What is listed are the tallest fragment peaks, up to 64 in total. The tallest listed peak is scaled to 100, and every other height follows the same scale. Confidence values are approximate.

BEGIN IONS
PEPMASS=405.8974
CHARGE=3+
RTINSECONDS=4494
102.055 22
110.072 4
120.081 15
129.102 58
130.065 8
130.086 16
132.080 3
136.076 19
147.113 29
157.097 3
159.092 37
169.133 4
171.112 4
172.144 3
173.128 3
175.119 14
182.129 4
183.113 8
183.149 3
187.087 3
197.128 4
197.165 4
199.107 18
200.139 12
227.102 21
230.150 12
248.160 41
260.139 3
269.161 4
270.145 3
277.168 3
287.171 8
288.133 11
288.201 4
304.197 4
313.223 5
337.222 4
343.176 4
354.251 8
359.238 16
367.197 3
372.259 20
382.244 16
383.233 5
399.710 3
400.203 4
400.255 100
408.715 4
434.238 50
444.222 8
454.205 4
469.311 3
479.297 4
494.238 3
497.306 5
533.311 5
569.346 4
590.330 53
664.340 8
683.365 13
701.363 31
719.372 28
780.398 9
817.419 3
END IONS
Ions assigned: [(102.055, "imm. E"), (129.102, "y1-H2O"), (130.086, "y1-NH3"), (147.113, "y1"), (157.097, "internal-GV"), (159.092, "imm. W"), (172.144, "a2"), (182.129, "b2-H2O"), (183.113, "b2-NH3"), (199.107, "internal-PE-CO"), (200.139, "b2"), (227.102, "internal-PE"), (230.150, "y2-H2O"), (248.160, "y2"), (260.139, "internal-WT-CO"), (269.161, "b3-H2O"), (270.145, "b3-NH3"), (287.171, "b3"), (288.133, "internal-WT"), (343.176, "internal-GVW"), (372.259, "a4"), (382.244, "b4-H2O"), (383.233, "b4-NH3"), (399.710, "y7-H2O(2+)"), (400.203, "y7-NH3(2+)"), (400.255, "b4"), (408.715, "y7(2+)"), (434.238, "y3"), (444.222, "internal-GVWT"), (469.311, "a5"), (479.297, "b5-H2O"), (497.306, "b5"), (533.311, "y4"), (590.330, "y5"), (683.365, "b7"), (701.363, "y6-H2O"), (719.372, "y6")]
Assignment: KASIPEGVWTK
How sure: 99%
Modified residues: none | Chemical formula: C56H90N14O16 | Cleavages seen: 9 of 10 | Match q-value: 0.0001 | Taxon: Vibrio cholerae | Residues the ladder does not order: K1-A2

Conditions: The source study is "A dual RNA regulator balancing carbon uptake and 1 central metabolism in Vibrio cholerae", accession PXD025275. Species of origin: Vibrio cholerae O1 biovar El Tor str. N16961. Experimental condition: material: cell lysate immunoprecipitate; genotype: wild type with empty vector control; treatment: anti-FLAG pull-down; medium: LB; time: mid-log phase. Protein cleavage by trypsin. Fragmentation was carried out by HCD, with Q Exactive Plus as the instrument.